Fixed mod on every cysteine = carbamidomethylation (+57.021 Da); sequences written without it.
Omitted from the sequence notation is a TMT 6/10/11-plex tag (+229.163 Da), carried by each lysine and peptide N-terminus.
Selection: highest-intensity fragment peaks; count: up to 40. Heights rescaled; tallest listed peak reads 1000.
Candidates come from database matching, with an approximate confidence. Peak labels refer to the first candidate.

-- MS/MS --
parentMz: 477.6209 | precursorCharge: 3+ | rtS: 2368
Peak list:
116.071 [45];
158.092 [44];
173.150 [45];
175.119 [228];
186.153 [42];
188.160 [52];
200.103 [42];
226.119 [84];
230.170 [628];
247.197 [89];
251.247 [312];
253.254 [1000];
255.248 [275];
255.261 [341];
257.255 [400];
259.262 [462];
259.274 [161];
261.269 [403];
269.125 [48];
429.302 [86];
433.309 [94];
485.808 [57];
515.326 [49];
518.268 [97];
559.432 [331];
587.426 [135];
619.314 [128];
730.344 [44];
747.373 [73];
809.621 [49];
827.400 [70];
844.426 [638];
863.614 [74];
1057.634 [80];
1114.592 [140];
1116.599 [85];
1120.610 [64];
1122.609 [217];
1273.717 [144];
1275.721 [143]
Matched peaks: y1-NH3 at 158.092, y1 at 175.119, tag ion at 230.170, b5++ at 485.808, y5 at 518.268, a1 at 559.432, b1 at 587.426, y6 at 619.314, y7-NH3 at 730.344, y7 at 747.373, y8-NH3 at 827.400, y8 at 844.426, b6 at 1057.634
Proposed sequence: KPQTGSAQR
Match probability: 99%
Mods: only the fixed ones; Monoisotopic mass: 1429.8407 Da; Precursor error: +0.1 ppm; Backbone bonds with an ion: 7 of 8; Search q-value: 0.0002; Protein match: 116 kDa U5 small nuclear ribonucleoprotein component (MGAL_10B004297, A0A8B6CI49); Neutral mass: 1429.841 Da

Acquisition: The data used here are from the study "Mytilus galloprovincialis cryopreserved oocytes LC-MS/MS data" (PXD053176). Taxon: Mytilus galloprovincialis. Sample details: material: oocytes; multiplexed conditions: seawater control, DMSO 1.5 M, ethylene glycol 1.5 M, each cryoprotectant with flash freezing or monitored slow freezing; fraction: 6. Protein cleavage by trypsin. Source instrument: LTQ Orbitrap Elite.